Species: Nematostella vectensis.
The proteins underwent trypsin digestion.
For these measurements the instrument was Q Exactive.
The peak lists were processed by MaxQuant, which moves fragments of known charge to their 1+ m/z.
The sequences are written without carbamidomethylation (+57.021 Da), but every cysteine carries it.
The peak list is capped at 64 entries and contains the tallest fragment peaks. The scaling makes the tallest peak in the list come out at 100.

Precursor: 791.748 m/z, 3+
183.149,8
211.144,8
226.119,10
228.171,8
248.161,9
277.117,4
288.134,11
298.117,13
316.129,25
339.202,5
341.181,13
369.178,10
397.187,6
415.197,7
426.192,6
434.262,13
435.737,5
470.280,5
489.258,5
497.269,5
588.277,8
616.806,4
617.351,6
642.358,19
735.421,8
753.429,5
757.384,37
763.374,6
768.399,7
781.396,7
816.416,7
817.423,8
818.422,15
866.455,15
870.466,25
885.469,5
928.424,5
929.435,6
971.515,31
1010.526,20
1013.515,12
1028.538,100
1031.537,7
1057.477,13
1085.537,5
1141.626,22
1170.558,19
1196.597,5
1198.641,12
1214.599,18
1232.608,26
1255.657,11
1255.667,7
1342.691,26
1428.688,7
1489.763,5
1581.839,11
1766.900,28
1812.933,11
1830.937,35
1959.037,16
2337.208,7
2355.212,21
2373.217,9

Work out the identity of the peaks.
y2 = 248.161, y4 = 434.262, y6 = 642.358, y7 = 757.384, y8 = 870.466, y8++ = 435.737, y9 = 971.515, y10 = 1028.538, y11 = 1141.626, y12 = 1198.641, y13 = 1255.667, y14 = 1342.691, y15 = 1489.763, y18 = 1830.937, y19 = 1959.037, b2 = 316.129, b3 = 415.197, b6 = 753.429, b8 = 1031.537, b11 = 1232.608, b11++ = 616.806, y10-H2O = 1010.526, y18-H2O = 1812.933, b2-H2O = 298.117, b3-H2O = 397.187, b6-H2O = 735.421, b11-H2O = 1214.599, a2 = 288.134, prec = 2373.217, internal-PI-CO = 183.149, internal-PI = 211.144, internal-VK = 228.171, internal-KPIM = 470.280

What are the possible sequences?
#1 EWVKPIMFSGGLGTIDAHSVTK [confident]

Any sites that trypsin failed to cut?
No missed sites.

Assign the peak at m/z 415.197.
m/z 415.197 is labelled b3, which refers to the first 3 residues (EWV), charge 1+.

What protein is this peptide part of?
Phosphoribosylformylglycinamidine synthase (NEMVEDRAFT_v1g79992, A7RFF5), residues 437 to 458.

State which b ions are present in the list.
b2, b3, b6, b8 and b11.